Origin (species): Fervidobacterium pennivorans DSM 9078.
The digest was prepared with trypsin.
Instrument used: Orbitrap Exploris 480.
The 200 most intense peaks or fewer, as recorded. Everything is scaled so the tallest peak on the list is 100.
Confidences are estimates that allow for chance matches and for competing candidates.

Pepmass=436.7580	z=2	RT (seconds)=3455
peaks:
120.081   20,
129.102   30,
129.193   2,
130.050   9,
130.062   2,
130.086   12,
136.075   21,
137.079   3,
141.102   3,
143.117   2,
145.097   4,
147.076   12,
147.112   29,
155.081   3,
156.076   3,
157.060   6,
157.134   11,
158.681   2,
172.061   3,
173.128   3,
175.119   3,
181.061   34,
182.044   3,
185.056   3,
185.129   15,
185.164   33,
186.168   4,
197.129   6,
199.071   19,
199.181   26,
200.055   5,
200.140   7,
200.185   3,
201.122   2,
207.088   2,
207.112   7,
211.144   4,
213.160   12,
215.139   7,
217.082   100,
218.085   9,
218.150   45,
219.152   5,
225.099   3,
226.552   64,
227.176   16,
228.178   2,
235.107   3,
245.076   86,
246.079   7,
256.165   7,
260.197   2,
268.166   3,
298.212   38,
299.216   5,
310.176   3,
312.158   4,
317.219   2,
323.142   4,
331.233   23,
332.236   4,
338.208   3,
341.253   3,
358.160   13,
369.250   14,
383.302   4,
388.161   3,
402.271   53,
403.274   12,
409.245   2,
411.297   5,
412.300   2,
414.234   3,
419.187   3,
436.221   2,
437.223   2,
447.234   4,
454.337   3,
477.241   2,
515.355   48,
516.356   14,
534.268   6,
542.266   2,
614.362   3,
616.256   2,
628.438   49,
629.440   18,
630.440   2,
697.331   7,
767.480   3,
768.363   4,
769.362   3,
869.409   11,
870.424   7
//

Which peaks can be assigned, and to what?
147.112 -> y1 +K | 218.150 -> y2 +A | 331.233 -> y3 +L | 402.271 -> y4 +A | 515.355 -> y5 +I | 628.438 -> y6 +L | 245.076 -> b2 +DE | 358.160 -> b3 +L | 129.102 -> y1-H2O | 130.086 -> y1-NH3 | 200.140 -> y2-H2O | 201.122 -> y2-NH3 | 217.082 -> a2 | 157.134 -> internal IA-CO | 185.129 -> internal IA | 199.181 -> internal LI-CO | 227.176 -> internal LI | 256.165 -> internal ALA | 298.212 -> internal LIA | 369.250 -> internal IALA | 411.297 -> internal LIAL | 200.185 -> internal LI-CO isotope | 218.085 -> a2 isotope | 219.152 -> y2 isotope | 228.178 -> internal LI isotope | 246.079 -> b2 isotope | 299.216 -> internal LIA isotope | 332.236 -> y3 isotope | 403.274 -> y4 isotope | 412.300 -> internal LIAL isotope | 516.356 -> y5 isotope | 629.440 -> y6 isotope | 630.440 -> y6 2nd isotope

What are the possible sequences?
DELIALAK, probability 0.99